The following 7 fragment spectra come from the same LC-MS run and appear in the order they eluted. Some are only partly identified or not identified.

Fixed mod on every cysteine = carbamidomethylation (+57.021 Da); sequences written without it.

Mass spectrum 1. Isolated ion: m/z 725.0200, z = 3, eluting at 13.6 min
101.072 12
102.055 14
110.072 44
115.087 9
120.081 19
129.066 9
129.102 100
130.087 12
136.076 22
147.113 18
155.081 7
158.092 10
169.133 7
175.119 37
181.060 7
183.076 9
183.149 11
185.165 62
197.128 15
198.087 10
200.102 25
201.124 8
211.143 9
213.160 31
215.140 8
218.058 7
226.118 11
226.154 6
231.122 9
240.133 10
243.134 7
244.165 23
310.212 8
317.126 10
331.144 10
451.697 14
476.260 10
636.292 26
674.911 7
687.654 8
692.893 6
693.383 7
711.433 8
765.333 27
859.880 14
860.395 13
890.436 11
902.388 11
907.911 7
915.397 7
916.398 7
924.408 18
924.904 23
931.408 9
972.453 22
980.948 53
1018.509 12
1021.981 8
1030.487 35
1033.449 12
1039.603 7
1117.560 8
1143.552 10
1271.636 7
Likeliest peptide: IVLENSSREDKHECPFGR
Chance of being right: 0.99
PTMs: only the fixed ones
Formula: C91H145N29O31S
Share of listed intensity explained: 47%
Ion assignments: 175.119 y1 | 476.260 y4 | 636.292 y5 | 765.333 y6 | 902.388 y7 | 451.697 y7++ | 1030.487 y8 | 859.880 y14++ | 924.408 y15++ | 980.948 y16++ | 213.160 b2 | 1143.552 b10 | 158.092 y1-NH3 | 915.397 y15-H2O++ | 185.165 a2 | 215.140 internal-LE-CO | 243.134 internal-LE | 102.055 imm. E | 110.072 imm. H | 120.081 imm. F | 924.904 y15++ isotope

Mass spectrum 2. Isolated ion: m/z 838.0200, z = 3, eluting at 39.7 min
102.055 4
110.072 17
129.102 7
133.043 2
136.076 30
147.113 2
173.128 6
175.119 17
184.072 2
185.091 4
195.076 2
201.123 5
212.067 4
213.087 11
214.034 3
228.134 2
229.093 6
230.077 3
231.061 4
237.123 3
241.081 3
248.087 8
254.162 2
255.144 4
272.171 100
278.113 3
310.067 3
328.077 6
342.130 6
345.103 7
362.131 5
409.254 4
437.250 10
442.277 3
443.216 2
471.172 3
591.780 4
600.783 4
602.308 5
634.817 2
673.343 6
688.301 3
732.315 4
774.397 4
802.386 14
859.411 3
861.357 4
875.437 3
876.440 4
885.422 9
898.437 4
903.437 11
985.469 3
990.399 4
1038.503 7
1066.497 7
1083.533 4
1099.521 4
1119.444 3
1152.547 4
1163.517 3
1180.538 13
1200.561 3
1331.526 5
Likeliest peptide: RVSVCAETYNPDEEEEDTDPR isolated at M+1
Chance of being right: 0.80
Other contenders: RVSVCAETYN[Deamidated]PDEEEEDTDPR (prob. 0.05)
From protein: cAMP-dependent protein kinase type II-alpha regulatory subunit (PRKAR2A, P13861)
Organism: Homo sapiens
Ion assignments (best match): 175.119 y1 | 272.171 y2 | 732.315 y6 | 861.357 y7 | 990.399 y8 | 1119.444 y9 | 1331.526 y11 | 442.277 b4 | 602.308 b5 | 673.343 b6 | 802.386 b7 | 903.437 b8 | 1066.497 b9 | 1180.538 b10 | 254.162 y2-H2O | 255.144 y2-NH3 | 885.422 b8-H2O | 443.216 b8-H2O++ | 1163.517 b10-NH3 | 688.301 b12-NH3++ | 875.437 a8 | 1038.503 a9 | 1152.547 a10 | 185.091 internal-PD-CO | 213.087 internal-PD | 278.113 internal-YN | 342.130 internal-PDE | 471.172 internal-PDEE | 102.055 imm. E | 133.043 imm. C(cam) | 136.076 imm. Y | 876.440 a8 isotope

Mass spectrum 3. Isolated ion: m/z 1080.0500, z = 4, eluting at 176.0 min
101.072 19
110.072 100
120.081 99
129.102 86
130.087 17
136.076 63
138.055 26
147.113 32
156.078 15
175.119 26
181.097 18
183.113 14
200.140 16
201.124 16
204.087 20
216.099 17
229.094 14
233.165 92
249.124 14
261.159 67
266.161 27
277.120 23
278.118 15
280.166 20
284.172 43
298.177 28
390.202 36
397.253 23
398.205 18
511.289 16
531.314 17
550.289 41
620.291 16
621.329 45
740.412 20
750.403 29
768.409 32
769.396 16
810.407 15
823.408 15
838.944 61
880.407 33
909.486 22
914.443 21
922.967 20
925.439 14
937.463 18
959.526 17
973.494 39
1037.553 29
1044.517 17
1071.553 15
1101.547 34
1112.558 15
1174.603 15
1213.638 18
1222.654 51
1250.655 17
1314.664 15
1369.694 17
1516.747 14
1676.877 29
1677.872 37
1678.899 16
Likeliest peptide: LFEYKEDSKLDYNNIPTVVFSHPPIGTVGLTEDEAIHK isolated at M+1
Chance of being right: 0.90
PTMs: none
Formula: C197H299N47O62
Share of listed intensity explained: 60%
From protein: Glutathione reductase, mitochondrial (GSR, P00390)
Organism: Homo sapiens
Ion assignments: 147.113 y1 | 284.172 y2 | 397.253 y3 | 1112.558 y10 | 1369.694 y13 | 1676.877 y16 | 838.944 y16++ | 1222.654 y23++ | 261.159 b2 | 390.202 b3 | 810.407 b6 | 925.439 b7 | 880.407 b14++ | 129.102 y1-H2O | 130.087 y1-NH3 | 266.161 y2-H2O | 1213.638 y23-H2O++ | 233.165 a2 | 183.113 internal-TV-H2O | 201.124 internal-TV | 229.094 internal-NN | 249.124 internal-FE-CO | 277.120 internal-FE | 280.166 internal-PTV-H2O | 298.177 internal-PTV | 110.072 imm. H | 120.081 imm. F | 136.076 imm. Y | 1677.872 y16 isotope
Another precursor seems to contribute: SNFSLAILNVGAPAAGM[Oxidation]NAAVR/2 at m/z 1080.57, with 175.119 y1 | 973.494 y10 | 1044.517 y11 | 1101.547 y12 | 1314.664 y14

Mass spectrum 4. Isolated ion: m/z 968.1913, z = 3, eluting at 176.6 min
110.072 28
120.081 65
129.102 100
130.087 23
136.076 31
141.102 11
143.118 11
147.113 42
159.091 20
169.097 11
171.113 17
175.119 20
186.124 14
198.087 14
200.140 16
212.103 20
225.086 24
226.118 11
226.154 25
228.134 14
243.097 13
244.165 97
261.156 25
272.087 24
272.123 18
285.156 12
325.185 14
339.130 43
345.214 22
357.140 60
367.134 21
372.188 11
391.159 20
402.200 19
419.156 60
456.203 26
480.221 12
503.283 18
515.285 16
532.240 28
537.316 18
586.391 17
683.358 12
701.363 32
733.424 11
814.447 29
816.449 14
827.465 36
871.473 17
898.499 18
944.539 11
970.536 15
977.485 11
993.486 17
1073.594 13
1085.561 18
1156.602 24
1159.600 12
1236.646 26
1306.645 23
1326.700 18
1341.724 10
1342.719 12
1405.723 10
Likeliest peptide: KGTDLWLGVDALGLNIYEKDDKLTPK
Chance of being right: 0.99
PTMs: none
Formula: C132H212N32O41
Share of listed intensity explained: 46%
From protein: Ezrin (EZR, P15311)
Organism: Homo sapiens
Ion assignments: 147.113 y1 | 244.165 y2 | 345.214 y3 | 586.391 y5 | 816.449 y7 | 944.539 y8 | 1073.594 y9 | 1236.646 y10 | 186.124 b2 | 402.200 b4 | 515.285 b5 | 701.363 b6 | 814.447 b7 | 871.473 b8 | 970.536 b9 | 1085.561 b10 | 1156.602 b11 | 1326.700 b13 | 129.102 y1-H2O | 130.087 y1-NH3 | 226.154 y2-H2O | 169.097 b2-NH3 | 683.358 b6-H2O | 272.123 internal-GVD | 285.156 internal-GLN | 136.076 imm. Y | 159.091 imm. W

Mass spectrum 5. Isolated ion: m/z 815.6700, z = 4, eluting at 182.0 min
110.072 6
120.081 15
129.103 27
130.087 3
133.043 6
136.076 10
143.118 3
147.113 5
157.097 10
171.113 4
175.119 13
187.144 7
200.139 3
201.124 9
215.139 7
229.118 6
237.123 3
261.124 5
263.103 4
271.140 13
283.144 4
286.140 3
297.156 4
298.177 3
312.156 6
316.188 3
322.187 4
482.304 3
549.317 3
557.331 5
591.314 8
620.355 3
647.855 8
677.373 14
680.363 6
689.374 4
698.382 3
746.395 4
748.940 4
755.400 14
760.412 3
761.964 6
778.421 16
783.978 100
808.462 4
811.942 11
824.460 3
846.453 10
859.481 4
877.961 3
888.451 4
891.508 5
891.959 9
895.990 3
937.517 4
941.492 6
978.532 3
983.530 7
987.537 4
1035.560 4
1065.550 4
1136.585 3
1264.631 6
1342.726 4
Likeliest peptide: RAAAYNLVQHGITNLCVIGGDGSLTGANIFR isolated at M+1
Chance of being right: 0.90
PTMs: only the fixed ones
Formula: C141H228N44O43S
Share of listed intensity explained: 40%
From protein: ATP-dependent 6-phosphofructokinase, liver type (PFKL, P17858)
Organism: Homo sapiens
Ion assignments: 175.119 y1 | 322.187 y2 | 549.317 y4 | 620.355 y5 | 677.373 y6 | 778.421 y7 | 891.508 y8 | 978.532 y9 | 1035.560 y10 | 1264.631 y13 | 1136.585 y22++ | 760.412 b7 | 859.481 b8 | 987.537 b9 | 591.314 b11++ | 647.855 b12++ | 698.382 b13++ | 755.400 b14++ | 811.942 b15++ | 891.959 b16++ | 941.492 b17++ | 680.363 y14-H2O++ | 689.374 b13-H2O++ | 746.395 b14-H2O++ | 110.072 imm. H | 120.081 imm. F | 133.043 imm. C(cam) | 136.076 imm. Y

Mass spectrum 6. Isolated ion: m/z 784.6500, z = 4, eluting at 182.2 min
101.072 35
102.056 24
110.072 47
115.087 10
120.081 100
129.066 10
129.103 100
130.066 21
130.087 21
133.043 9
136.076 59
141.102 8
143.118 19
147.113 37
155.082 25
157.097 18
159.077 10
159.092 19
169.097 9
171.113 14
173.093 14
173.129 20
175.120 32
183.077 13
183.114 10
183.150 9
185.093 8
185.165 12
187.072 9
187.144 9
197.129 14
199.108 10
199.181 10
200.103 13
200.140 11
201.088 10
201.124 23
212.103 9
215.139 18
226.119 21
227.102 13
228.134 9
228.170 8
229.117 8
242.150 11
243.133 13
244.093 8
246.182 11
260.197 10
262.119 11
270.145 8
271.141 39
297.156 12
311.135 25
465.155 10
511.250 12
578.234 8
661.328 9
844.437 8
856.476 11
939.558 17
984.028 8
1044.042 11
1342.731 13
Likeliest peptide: EAQFGTTAEIYAYREEQDFGIEIVKVK isolated at M+1
Chance of being right: 0.60
Ion assignments: 147.113 y1 | 246.182 y2 | 1044.042 y17++ | 201.088 b2 | 129.103 y1-H2O | 130.087 y1-NH3 | 228.170 y2-H2O | 183.077 b2-H2O | 311.135 b3-H2O | 102.056 a1 | 173.093 a2 | 101.072 imm. Q | 120.081 imm. F | 136.076 imm. Y

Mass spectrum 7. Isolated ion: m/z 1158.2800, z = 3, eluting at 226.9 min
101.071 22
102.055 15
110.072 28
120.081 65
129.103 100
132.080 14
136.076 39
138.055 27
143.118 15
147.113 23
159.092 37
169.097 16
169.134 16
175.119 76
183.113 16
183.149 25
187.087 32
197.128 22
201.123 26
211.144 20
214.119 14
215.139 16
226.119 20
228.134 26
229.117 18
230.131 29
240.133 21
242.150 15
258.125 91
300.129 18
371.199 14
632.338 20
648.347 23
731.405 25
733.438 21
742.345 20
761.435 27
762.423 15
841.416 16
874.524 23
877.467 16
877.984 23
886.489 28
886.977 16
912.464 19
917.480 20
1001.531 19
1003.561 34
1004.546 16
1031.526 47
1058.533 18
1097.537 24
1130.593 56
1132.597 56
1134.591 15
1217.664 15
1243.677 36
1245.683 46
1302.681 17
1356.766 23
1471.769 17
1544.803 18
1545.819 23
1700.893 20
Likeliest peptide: RYTLNILEEIGGGQKVNDDIIVNWVNETLR isolated at M+1
Chance of being right: 0.90
PTMs: none
Formula: C153H247N43O49
Share of listed intensity explained: 52%
From protein: Plastin-2 (LCP1, P13796)
Organism: Homo sapiens
Ion assignments: 175.119 y1 | 632.338 y5 | 731.405 y6 | 917.480 y7 | 1031.526 y8 | 1130.593 y9 | 1243.677 y10 | 1356.766 y11 | 648.347 b5 | 761.435 b6 | 874.524 b7 | 1003.561 b8 | 1132.597 b9 | 1245.683 b10 | 1544.803 b14 | 886.489 b16++ | 1058.533 b19++ | 877.984 b16-NH3++ | 733.438 a6 | 197.128 internal-TL-H2O | 201.123 internal-DI-CO | 214.119 internal-VN | 215.139 internal-TL | 228.134 internal-LN | 229.117 internal-DI | 300.129 internal-GGGQ | 101.071 imm. Q | 102.055 imm. E | 136.076 imm. Y | 159.092 imm. W | 1545.819 b14 isotope

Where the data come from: Sampled organism(s): Homo sapiens. Sample details: material: peripheral blood mononuclear cells; treatment: untreated control; extract: cytoplasmic proteins; method: LC-MS/MS, Q Exactive. For digestion, trypsin was used. Precursor fragmentation: HCD.